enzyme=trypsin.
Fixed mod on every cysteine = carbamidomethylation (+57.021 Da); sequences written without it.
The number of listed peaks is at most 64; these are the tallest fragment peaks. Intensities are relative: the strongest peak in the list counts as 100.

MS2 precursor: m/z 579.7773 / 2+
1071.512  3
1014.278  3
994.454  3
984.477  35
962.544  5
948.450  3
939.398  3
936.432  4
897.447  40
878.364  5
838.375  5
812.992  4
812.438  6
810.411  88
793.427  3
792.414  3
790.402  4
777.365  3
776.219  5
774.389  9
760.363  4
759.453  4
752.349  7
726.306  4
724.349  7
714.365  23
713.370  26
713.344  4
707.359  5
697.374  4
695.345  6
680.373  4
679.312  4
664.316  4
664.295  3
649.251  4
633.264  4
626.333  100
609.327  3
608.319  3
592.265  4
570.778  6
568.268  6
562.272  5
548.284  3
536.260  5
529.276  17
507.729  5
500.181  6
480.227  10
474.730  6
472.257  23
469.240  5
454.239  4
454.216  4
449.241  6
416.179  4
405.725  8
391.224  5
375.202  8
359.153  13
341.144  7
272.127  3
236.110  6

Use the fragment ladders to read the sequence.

Precursor m/z 579.7773, charge 2+, neutral mass 1157.540 Da.

From the C-terminus, the y series, with water plus one proton (19.018) as its origin:
y(n) 375.202: +356.184 = a stretch of undetermined residues
y(n) 472.257: +97.055 = P
y(n) 529.276: +57.019 = G
y(n) 626.333: +97.057 = P
y(n) 713.370: +87.037 = S
y(n) 810.411: +97.041 = P
y(n) 897.447: +87.036 = S
y(n) 984.477: +87.030 = S
y(n) 1071.512: +87.035 = S
Gap from the last y ion to MH+: 87.04 = S

These singly charged ions give only part of the sequence: SSSSPSPGP[356.184].

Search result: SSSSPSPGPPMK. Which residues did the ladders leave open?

The gap of 356.184 is PMK, calculated 356.188.
Peptide mass: 1157.539 Da (calculated).

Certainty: 99%
What each peak is:
| m/z | ion |
|---|---|
| 375.202 | y3 |
| 472.257 | y4 |
| 529.276 | y5 |
| 626.333 | y6 |
| 713.370 | y7 |
| 810.411 | y8 |
| 897.447 | y9 |
| 984.477 | y10 |
| 1071.512 | y11 |
| 536.260 | y11++ |
| 695.345 | y7-H2O |
| 792.414 | y8-H2O |
| 570.778 | precursor-H2O++ |
| 359.153 | int SSSP |
| 480.227 | int PGPPM |